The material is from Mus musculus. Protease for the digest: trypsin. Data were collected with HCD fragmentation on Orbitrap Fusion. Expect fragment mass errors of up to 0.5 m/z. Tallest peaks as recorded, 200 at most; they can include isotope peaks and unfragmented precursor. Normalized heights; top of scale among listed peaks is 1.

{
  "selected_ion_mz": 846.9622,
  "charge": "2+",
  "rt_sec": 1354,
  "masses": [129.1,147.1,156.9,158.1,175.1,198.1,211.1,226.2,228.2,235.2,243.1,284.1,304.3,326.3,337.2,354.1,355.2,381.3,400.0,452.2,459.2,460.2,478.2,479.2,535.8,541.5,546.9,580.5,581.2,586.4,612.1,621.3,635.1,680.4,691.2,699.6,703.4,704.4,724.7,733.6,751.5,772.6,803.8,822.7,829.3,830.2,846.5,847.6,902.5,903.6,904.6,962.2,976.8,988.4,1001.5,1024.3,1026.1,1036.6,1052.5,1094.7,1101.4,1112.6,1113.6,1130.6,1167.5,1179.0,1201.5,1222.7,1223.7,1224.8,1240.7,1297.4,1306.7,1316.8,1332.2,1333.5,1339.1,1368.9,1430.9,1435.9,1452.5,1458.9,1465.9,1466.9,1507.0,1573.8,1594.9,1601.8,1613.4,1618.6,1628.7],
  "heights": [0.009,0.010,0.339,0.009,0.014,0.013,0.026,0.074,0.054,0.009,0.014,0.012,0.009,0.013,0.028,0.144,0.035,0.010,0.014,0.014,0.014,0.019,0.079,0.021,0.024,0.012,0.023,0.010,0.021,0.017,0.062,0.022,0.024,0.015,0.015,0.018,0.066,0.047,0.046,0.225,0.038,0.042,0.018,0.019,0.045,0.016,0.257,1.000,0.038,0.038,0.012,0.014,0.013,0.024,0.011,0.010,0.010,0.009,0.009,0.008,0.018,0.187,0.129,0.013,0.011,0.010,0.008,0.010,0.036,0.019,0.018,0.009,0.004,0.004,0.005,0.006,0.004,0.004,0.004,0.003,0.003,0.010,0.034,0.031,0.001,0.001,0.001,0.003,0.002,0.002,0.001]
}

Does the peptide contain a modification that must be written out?
No modification to report.

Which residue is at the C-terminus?
Residue: lysine (K).

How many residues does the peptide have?
15 amino acid residues.

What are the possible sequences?
VQPQQPLAQPQPPHK
Reliability: very strong
Not ruled out: -

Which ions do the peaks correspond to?
147.1: y1
284.1: y2
381.3: y3
478.2: y4
703.4: y6
902.5: y8
1112.6: y10
1240.7: y11
1465.9: y13
733.6: y13^2
228.2: b2
581.2: b5
129.1: y1-H2O
460.2: y4-H2O
1222.7: y11-H2O
1223.7: y11-NH3
211.1: b2-NH3
479.2: y4 M+1
1113.6: y10 M+1
1224.8: y11-NH3 M+1
1466.9: y13 M+1

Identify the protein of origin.
Rap guanine nucleotide exchange factor 2 (Rapgef2, Q8CHG7), residues 1034 to 1048.

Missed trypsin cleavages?
Missed sites: 0.

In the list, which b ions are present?
b2 and b5.

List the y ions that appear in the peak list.
y1, y2, y3, y4, y6, y8, y10, y11 and y13.